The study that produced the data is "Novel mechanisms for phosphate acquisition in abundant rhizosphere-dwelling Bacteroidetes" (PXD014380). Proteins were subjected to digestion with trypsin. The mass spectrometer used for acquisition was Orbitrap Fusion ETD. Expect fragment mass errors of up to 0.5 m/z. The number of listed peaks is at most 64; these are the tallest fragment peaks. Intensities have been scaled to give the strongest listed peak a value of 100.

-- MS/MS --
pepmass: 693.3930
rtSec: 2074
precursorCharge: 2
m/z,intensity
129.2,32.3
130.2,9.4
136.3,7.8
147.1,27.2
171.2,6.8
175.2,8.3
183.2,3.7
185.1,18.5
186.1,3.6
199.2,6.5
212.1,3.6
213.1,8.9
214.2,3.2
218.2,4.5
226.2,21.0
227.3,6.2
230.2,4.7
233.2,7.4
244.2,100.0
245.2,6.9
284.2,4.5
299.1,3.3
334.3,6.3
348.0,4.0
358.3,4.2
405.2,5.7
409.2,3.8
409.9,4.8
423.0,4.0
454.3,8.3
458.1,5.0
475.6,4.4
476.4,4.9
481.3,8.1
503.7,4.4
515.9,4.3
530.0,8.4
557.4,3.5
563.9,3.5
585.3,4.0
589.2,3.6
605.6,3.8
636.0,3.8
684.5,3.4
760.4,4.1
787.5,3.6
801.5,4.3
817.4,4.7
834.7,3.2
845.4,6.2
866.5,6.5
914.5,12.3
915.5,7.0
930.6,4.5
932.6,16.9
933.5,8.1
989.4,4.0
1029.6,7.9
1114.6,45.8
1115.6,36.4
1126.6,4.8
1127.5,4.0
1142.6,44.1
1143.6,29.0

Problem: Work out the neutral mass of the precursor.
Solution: Computed: 1384.771 Da. Method: (m/z − 1.00728) × 2.

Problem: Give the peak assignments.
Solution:
m/z 147.1: y1
m/z 244.2: y2
m/z 454.3: y4
m/z 801.5: y7
m/z 530.0: y9++
m/z 213.1: b2
m/z 585.3: b5
m/z 845.4: b7
m/z 932.6: b8
m/z 1029.6: b9
m/z 1142.6: b10
m/z 129.2: y1-H2O
m/z 226.2: y2-H2O
m/z 914.5: b8-H2O
m/z 185.1: a2
m/z 557.4: a5
m/z 1114.6: a10
m/z 684.5: precursor-H2O++
m/z 933.5: b8 M+1
m/z 1143.6: b10 M+1

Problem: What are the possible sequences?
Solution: IVDRTPYSPLPK - near certain

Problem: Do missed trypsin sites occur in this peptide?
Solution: 1 altogether: after R4.

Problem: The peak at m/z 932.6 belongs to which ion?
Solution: Peak m/z 932.6 -> b8: the first 8 residues (IVDRTPYS), charge 1+.